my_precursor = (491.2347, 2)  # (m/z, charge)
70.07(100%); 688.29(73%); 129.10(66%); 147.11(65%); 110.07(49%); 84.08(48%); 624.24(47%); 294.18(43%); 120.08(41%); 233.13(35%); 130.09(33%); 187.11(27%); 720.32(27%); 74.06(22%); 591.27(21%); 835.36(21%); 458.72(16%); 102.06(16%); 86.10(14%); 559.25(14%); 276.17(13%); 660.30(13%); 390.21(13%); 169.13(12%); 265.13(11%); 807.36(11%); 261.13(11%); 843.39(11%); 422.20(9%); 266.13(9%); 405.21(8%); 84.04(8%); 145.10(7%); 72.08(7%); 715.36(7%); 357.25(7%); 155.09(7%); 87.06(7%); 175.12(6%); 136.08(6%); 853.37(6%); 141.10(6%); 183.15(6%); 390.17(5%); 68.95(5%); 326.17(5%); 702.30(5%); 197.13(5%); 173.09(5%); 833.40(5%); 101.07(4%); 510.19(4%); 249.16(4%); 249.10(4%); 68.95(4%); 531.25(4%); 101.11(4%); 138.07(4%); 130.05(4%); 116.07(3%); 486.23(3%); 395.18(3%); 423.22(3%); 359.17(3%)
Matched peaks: 84.04 immonium E-H2O; 84.08 immonium K-NH3; 101.11 immonium K; 102.06 immonium E; 120.08 immonium F; 129.10 y1-H2O+; 130.09 y1-NH3+; 147.11 y1+; 294.18 y2+; 359.17 b3+; 390.21 y6++; 405.21 y3-H2O+; 423.22 y3+; 486.23 internal RAEE; 531.25 a5+; 559.25 b5+; 660.30 a6+; 688.29 b6+; 807.36 a7+; 835.36 b7+
Proposed peptide: SDRAEEFK [firm]
Formula: C41H64N12O16
Calculated monoisotopic mass: 980.4563 Da
Bond coverage: 5 of 7
Species: Caenorhabditis elegans
Specificity: one end was not made by the enzyme
Order not shown by the fragments: S1-D2, A4-E5

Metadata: Sample source (organism): Caenorhabditis elegans. Digested with trypsin. Recorded with HCD fragmentation (instrument: Q Exactive HF).